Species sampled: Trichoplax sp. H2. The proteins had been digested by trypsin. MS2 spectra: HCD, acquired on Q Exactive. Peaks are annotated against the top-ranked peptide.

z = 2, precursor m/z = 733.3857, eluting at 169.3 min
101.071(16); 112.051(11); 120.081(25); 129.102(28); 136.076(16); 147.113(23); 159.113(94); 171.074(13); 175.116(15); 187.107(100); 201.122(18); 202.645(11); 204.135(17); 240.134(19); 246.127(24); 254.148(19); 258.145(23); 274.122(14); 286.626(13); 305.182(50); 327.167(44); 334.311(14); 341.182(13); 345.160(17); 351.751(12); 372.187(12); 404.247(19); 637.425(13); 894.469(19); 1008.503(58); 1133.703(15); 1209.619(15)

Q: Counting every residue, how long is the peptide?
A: Length: 15 residues.

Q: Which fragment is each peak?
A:
147.113: y1 +K
204.135: y2 +G
305.182: y3 +T
404.247: y4 +V
894.469: y9
1008.503: y10 +N
187.107: b2 +SV
258.145: b3 +A
129.102: y1-H2O
240.134: b3-H2O
327.167: b4-H2O
159.113: a2
201.122: int SI
372.187: int INSG
101.071: immonium Q
120.081: immonium F

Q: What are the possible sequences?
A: SVASINSGFQAVTGK, probability 0.99

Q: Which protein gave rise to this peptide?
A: Eukaryotic translation initiation factor 2 subunit 2 (TRIADDRAFT_23922, B3RV91, Trichoplax adhaerens), residues 154 to 168.

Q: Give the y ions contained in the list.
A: y1, y2, y3, y4, y9 and y10.

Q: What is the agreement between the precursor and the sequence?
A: The theoretical value, m/z 733.3859, yields a relative error of -0.3 ppm.

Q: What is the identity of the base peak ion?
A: Ion: b2. m/z: 187.107. Corresponds to the first 2 residues (SV), charge 1+.